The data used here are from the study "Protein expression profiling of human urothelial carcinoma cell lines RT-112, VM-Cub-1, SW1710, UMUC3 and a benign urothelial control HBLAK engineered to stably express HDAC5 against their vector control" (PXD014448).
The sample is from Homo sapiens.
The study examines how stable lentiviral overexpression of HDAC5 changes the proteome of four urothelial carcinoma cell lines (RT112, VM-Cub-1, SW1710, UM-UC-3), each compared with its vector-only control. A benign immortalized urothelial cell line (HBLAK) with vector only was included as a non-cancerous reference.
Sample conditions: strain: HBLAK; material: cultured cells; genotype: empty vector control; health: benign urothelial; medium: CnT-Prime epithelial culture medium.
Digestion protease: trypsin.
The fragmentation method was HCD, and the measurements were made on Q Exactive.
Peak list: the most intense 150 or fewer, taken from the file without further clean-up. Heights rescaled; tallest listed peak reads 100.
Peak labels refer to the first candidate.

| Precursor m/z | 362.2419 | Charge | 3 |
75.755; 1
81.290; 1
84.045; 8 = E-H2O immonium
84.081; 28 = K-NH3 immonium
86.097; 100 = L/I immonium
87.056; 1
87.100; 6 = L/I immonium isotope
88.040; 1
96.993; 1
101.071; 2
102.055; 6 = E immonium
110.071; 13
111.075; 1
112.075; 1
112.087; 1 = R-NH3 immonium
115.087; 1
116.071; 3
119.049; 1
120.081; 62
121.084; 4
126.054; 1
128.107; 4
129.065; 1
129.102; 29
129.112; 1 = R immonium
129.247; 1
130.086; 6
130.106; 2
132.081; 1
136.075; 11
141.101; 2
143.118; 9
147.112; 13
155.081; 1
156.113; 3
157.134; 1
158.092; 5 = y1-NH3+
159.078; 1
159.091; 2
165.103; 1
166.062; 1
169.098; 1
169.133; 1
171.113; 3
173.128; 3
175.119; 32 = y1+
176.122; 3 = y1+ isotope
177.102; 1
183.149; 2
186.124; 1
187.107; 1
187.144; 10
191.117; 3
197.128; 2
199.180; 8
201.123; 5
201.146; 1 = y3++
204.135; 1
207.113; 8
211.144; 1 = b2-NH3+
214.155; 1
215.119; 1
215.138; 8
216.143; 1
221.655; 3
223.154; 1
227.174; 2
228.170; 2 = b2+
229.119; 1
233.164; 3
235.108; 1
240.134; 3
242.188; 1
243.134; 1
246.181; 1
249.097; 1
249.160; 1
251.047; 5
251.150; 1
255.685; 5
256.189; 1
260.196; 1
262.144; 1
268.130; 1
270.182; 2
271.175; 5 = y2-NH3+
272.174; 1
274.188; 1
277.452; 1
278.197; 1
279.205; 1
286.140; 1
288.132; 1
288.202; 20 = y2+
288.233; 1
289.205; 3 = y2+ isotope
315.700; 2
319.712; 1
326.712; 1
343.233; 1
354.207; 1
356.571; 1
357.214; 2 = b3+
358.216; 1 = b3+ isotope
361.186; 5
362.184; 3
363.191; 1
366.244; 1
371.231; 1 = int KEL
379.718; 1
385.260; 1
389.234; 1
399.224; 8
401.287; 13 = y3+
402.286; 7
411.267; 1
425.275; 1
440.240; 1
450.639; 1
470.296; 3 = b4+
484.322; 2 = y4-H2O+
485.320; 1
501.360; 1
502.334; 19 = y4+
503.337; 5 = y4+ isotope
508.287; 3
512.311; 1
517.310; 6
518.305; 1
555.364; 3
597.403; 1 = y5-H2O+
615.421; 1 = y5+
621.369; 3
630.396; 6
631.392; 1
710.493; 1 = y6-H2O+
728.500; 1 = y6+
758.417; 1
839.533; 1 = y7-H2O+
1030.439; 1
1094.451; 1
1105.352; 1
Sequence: VKELLTLIR - very strong, 99%
Mods: none
Monoisotopic mass: 1083.7016 Da
Error: +2.1 ppm
Explained intensity: 44%
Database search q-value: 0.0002
Species: Homo sapiens
Precursor neutral mass: 1083.704 Da
Order not shown by the fragments: V1-K2